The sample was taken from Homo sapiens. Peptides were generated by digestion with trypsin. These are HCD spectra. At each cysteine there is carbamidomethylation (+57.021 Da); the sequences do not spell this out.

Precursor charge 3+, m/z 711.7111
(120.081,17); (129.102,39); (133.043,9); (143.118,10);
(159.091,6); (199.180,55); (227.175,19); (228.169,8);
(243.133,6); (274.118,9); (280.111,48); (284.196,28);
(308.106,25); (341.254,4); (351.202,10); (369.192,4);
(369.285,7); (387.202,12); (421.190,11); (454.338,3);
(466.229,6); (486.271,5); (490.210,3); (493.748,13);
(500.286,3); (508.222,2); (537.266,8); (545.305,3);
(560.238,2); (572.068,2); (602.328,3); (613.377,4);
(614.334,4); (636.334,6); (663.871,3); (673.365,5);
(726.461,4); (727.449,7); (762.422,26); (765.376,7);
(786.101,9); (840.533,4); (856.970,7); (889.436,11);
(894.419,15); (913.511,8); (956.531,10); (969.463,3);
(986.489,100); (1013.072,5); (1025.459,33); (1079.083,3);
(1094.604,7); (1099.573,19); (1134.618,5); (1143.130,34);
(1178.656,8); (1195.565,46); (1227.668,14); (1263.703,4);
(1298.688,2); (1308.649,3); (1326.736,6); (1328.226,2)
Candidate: CFLSWLVKIPSEQEQLR (very high, 99%)
Modifications: only the fixed ones
Molecular formula: C97H153N25O27S
Calculated mass: 2132.1088 Da
Explained intensity: 43%
Bonds covered: 10 of 16
From protein: Regulator of nonsense transcripts 1 (UPF1, Q92900)
Residues: 237-253
Order not fixed by the main ion series: C1-F2, W5-L6, S11-E12, E14-R17
Assignments:
(120.081,17) immonium F; (129.102,39) ?; (133.043,9) a1; (143.118,10) ?;
(159.091,6) immonium W; (199.180,55) ?; (227.175,19) ?; (228.169,8) ?;
(243.133,6) ?; (274.118,9) ?; (280.111,48) a2; (284.196,28) ?;
(308.106,25) b2; (341.254,4) int(LVK); (351.202,10) ?; (369.192,4) int(LSW-H2O);
(369.285,7) ?; (387.202,12) int(LSW); (421.190,11) b3; (454.338,3) int(LVKI);
(466.229,6) ?; (486.271,5) int(SWLV); (490.210,3) b4-H2O; (493.748,13) y8++;
(500.286,3) int(LSWL); (508.222,2) b4; (537.266,8) ?; (545.305,3) y4;
(560.238,2) ?; (572.068,2) ?; (602.328,3) ?; (613.377,4) ?;
(614.334,4) y10++; (636.334,6) ?; (663.871,3) y11++; (673.365,5) y5;
(726.461,4) ?; (727.449,7) ?; (762.422,26) ?; (765.376,7) ?;
(786.101,9) ?; (840.533,4) ?; (856.970,7) y14++; (889.436,11) y7;
(894.419,15) ?; (913.511,8) y15++; (956.531,10) ?; (969.463,3) y8-NH3;
(986.489,100) y8; (1013.072,5) ?; (1025.459,33) ?; (1079.083,3) ?;
(1094.604,7) ?; (1099.573,19) y9; (1134.618,5) ?; (1143.130,34) ?;
(1178.656,8) ?; (1195.565,46) ?; (1227.668,14) y10; (1263.703,4) ?;
(1298.688,2) ?; (1308.649,3) ?; (1326.736,6) y11; (1328.226,2) ?